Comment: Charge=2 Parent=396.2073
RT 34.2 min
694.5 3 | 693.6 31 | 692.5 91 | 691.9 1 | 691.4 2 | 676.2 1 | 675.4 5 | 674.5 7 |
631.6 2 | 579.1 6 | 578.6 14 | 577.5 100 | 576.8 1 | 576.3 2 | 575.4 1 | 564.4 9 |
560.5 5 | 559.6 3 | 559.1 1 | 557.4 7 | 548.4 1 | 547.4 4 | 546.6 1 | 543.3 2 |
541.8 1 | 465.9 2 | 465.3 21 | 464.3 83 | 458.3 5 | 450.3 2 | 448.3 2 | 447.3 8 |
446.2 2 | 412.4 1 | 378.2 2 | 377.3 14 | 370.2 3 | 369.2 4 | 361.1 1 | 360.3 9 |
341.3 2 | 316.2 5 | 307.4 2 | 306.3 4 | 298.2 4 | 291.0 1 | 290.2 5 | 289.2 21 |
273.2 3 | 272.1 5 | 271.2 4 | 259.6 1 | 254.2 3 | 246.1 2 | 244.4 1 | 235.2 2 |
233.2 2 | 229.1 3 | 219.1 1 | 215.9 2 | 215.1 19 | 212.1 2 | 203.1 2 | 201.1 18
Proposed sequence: VDISAMR, 0.99
PTMs: none; Elemental formula: C32H58N10O11S; Calculated monoisotopic mass: 790.4007 Da; Precursor error: -0.9 ppm; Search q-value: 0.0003; Observed mass: 790.400 Da
Peak labels:
* 577.5 = y(5)
* 692.5 = y(6)
* 464.3 = y(4)
* 693.6 = y(6) M+1
* 289.2 = y(2)-NH3 or y(5) 2+
* 465.3 = y(4) M+1
* 215.1 = b(2)
* 578.6 = y(5) M+1
* 377.3 = y(3)
* 360.3 = y(3)-NH3
* 447.3 = y(4)-NH3
* 674.5 = y(6)-H2O
* 560.5 = y(5)-NH3
* 306.3 = y(2)
* 448.3 = y(4)-NH3 M+1
* 378.2 = y(3) M+1

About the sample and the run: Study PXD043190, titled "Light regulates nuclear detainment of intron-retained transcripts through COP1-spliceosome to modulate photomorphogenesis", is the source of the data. Biological source: Arabidopsis thaliana. The digest was prepared with trypsin. Acquisition: HCD on Orbitrap Fusion. Fragment m/z values are accurate only to about 0.5.